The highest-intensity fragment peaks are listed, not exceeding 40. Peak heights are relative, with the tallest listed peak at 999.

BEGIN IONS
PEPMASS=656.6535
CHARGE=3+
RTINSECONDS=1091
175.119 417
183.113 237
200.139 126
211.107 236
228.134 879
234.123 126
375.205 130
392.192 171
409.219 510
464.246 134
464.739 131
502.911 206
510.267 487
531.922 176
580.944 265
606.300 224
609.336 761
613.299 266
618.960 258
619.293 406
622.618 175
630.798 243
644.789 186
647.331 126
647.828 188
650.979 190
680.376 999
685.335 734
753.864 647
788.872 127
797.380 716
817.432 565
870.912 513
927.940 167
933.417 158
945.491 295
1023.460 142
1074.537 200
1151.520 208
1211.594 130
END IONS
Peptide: LNFSHGTHEQHAVTYAR
Confidence: confident
Modifications: none; Molecular formula: C86H126N28O26; Calculated monoisotopic mass: 1966.9398 Da; Intensity explained: 87%; Bonds covered: 14 of 16; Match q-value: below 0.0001; Protein match: Pyruvate kinase (pykA, Q0RH54); Position in protein: 36-52; Residues whose order the peaks leave open: G6-T7, Y15-A16
Fragment ions:
175.119	y1
200.139	a2
211.107	b2-NH3
228.134	b2
375.205	b3
392.192	y3-NH3
409.219	y3
464.246	y8-H2O++
464.739	y8-NH3++
510.267	y4
531.922	y14+++
580.944	y15+++
606.300	y10++
609.336	y5
618.960	y16+++
619.293	y16+++ 13C
644.789	b11++
650.979	precursor-NH3+++
680.376	y6
685.335	y12++
753.864	y13++
788.872	y14-NH3++
797.380	y14++
817.432	y7
870.912	y15++
927.940	y16++
945.491	y8
1023.460	b9
1074.537	y9
1151.520	b10
1211.594	y10

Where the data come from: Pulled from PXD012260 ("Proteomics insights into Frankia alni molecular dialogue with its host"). Sample organism: Frankia alni ACN14a. Proteins were proteolysed with trypsin. Acquisition was done on Q Exactive.